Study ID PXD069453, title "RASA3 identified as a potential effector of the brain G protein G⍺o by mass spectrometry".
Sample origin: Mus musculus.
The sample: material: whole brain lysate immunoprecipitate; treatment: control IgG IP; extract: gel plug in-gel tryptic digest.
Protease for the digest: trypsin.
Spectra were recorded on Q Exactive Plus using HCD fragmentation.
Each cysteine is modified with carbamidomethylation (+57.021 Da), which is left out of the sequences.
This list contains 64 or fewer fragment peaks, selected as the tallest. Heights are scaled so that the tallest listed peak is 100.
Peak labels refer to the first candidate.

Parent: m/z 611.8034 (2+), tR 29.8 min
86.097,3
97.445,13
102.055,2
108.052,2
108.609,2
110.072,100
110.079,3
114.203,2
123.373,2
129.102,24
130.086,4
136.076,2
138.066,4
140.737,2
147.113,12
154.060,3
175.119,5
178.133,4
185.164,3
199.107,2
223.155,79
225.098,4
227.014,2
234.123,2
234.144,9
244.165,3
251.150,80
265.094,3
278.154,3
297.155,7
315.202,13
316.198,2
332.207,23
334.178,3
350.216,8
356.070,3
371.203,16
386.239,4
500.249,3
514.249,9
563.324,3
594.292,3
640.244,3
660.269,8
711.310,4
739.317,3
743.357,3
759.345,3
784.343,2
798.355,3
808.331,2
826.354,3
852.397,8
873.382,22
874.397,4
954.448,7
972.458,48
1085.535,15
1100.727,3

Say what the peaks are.
| m/z | ion |
|---|---|
| 147.113 | y1 |
| 234.144 | y2 |
| 371.203 | y3 |
| 500.249 | y4 |
| 660.269 | y5 |
| 759.345 | y6 |
| 873.382 | y7 |
| 972.458 | y8 |
| 1085.535 | y9 |
| 251.150 | b2 |
| 350.216 | b3 |
| 563.324 | b5 |
| 852.397 | b7 |
| 129.102 | y1-H2O |
| 130.086 | y1-NH3 |
| 954.448 | y8-H2O |
| 332.207 | b3-H2O |
| 223.155 | a2 |
| 225.098 | HS internal |
| 86.097 | immonium L/I |
| 102.055 | immonium E |
| 110.072 | immonium H |

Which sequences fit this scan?
HLVNVCEHSK
Conf.: 99%

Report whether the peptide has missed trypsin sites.
No, none.

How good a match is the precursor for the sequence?
Computed m/z 611.8035, giving -0.2 ppm error.

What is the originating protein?
Oligophrenin-1 (Ophn1, Q99J31), residues 506 to 515.